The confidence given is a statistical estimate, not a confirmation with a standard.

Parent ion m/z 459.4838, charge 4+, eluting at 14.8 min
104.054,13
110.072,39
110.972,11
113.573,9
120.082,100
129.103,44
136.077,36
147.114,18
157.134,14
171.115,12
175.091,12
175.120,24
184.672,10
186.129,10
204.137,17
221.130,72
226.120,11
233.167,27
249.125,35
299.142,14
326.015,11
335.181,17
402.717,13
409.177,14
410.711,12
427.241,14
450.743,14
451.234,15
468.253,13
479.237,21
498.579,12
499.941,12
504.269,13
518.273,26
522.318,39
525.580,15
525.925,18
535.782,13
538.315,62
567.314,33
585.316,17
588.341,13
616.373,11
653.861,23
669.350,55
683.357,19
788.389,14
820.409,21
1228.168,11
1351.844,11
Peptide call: FLSGNM(ox)VLHHHLEER
ID confidence: 0.99
Precursor mass error: +6.3 ppm | Bonds covered: 7 of 14 | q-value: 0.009 | Measured neutral mass: 1833.906 Da | Order taken from the database: F1-L2, S3-M6, H11-E14
Peak identities: y1 (175.120), y5 (683.357), y6 (820.409), y6++ (410.711), y7++ (479.237), y8++ (535.782), y9++ (585.316), y13+++ (525.580), a2 (233.167), imm(M) (104.054), imm(H) (110.072), imm(F) (120.082)

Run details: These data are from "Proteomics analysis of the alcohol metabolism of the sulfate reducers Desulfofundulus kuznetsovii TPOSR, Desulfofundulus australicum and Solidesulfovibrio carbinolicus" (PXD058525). The sample: material: cells; genotype: wild type; treatment: electron donor: ethanol; dose: 20 mM; medium: sulfate basal medium with cobalt and vitamin B12; time: mid-exponential phase. The digesting enzyme was trypsin. Acquisition: HCD on Orbitrap Exploris 480.